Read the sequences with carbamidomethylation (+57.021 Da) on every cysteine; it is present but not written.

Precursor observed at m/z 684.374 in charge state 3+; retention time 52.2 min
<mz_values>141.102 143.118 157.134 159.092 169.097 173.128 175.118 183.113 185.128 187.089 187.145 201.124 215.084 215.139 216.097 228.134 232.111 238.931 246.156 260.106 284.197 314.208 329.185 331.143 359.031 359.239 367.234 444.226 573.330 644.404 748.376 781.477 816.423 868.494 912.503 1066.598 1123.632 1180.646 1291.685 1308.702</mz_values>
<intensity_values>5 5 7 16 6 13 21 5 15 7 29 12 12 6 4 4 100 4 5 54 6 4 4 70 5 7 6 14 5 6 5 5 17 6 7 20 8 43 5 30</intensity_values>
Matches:
1. CVALVTVQGGPTSHTAIIAR (confidence 99%)
Mods: only the fixed ones
Monoisotopic mass: 2050.0993 Da
Neutral mass: 2050.100 Da
Order not shown by the fragments: C1-V2, V5-V7, P11-T12, S13-H14, T15-I17
Fragment assignments: 157.134 AL-CO internal, 173.128 VT-CO internal, 175.118 y1, 183.113 VT-H2O internal, 185.128 AL internal, 201.124 VT internal, 228.134 VQ internal, 232.111 a2, 246.156 y2, 260.106 b2, 284.197 VAL internal, 314.208 LVT internal, 331.143 b3, 359.239 y3, 444.226 b4, 644.404 y6, 868.494 y8, 1066.598 y10, 1180.646 y12, 1291.685 y13-NH3, 1308.702 y13

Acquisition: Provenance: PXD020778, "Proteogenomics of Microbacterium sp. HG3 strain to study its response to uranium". The sample analysed here came from Microbacterium sp. Sample conditions: strain: HG3. The peptides result from digestion with trypsin. Instrument used: Q Exactive HF.